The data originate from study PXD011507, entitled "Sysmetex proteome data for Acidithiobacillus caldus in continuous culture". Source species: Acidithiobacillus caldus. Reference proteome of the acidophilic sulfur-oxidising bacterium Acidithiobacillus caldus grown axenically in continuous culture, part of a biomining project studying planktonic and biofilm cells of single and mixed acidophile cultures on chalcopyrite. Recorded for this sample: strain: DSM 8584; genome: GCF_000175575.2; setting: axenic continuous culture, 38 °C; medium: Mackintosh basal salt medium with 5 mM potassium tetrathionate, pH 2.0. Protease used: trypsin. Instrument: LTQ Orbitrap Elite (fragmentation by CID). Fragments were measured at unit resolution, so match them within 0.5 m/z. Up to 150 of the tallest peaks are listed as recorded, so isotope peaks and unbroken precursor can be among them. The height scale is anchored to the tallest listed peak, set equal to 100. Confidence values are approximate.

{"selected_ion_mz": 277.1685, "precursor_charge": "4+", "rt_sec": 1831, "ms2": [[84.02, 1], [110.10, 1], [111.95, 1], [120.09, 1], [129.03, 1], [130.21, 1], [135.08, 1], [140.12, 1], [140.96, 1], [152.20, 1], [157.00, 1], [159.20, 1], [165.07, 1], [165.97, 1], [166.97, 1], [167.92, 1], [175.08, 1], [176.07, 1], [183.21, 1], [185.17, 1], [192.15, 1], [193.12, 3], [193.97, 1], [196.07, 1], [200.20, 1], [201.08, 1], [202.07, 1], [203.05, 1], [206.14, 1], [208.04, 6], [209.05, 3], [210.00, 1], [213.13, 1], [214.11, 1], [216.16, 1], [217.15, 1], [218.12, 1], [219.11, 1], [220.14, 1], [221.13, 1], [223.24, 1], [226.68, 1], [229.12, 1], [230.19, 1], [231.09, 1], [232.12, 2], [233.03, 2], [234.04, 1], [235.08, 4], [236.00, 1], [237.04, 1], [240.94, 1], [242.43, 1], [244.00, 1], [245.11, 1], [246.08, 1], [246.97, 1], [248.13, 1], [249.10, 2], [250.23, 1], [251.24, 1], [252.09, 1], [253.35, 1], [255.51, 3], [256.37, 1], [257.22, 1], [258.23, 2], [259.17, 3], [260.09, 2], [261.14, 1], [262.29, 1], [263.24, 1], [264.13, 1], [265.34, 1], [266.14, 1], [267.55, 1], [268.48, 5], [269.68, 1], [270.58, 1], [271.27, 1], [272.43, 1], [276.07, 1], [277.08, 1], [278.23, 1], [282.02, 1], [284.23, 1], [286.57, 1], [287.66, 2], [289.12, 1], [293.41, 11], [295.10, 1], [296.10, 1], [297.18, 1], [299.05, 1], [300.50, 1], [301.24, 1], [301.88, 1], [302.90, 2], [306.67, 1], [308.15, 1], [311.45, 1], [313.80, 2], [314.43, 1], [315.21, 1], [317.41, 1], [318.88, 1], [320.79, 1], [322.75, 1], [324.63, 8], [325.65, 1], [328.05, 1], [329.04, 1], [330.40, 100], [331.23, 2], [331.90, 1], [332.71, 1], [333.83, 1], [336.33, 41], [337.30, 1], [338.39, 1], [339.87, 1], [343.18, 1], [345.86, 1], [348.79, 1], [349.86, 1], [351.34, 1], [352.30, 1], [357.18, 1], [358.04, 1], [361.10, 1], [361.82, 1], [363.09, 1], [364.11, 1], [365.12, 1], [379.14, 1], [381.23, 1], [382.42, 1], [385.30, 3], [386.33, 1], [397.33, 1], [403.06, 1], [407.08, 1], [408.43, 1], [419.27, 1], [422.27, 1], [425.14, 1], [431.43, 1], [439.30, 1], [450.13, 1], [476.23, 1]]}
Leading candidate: VENHLKPLR, near certain, 99%
Modified residues: none
Theoretical neutral mass: 1104.6404 Da
Matched intensity: 62%
Neutral mass: 1104.645 Da
What each peak is: 193.12 -> y3++, 293.41 -> y7+++, 313.80 -> y5++, 330.40 -> y8-H2O+++, 336.33 -> y8+++, 385.30 -> y3, 386.33 -> y3 isotope